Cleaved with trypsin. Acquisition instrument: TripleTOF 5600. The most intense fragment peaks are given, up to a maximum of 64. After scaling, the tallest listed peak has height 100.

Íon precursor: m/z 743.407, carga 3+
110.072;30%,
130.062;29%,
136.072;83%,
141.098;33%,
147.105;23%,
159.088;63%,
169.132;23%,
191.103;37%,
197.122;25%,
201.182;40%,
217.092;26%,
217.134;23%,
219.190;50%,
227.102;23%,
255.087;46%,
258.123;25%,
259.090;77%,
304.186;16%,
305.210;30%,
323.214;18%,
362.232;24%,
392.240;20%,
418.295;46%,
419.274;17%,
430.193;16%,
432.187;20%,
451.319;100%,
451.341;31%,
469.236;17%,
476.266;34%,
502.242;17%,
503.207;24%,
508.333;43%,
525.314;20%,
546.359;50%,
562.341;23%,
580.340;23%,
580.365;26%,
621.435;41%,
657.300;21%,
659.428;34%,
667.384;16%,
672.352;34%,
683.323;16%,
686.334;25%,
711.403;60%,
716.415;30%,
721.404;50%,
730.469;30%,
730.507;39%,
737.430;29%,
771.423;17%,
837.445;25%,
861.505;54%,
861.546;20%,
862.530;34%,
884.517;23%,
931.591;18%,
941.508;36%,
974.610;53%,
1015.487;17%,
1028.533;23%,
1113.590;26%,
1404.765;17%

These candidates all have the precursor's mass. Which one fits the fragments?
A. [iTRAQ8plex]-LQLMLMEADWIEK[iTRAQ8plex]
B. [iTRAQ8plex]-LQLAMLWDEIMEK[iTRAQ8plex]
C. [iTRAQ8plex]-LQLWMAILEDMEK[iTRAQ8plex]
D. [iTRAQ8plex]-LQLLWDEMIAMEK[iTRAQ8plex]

(B)

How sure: firm
Annotated peaks:
451.319	y1+
711.403	y3+
861.505	b5+
974.610	b6+
546.359	b2+
418.295	b1+
659.428	b3+
730.469	b4+
580.365	y2+
562.341	y2-H2O+
1404.765	b9+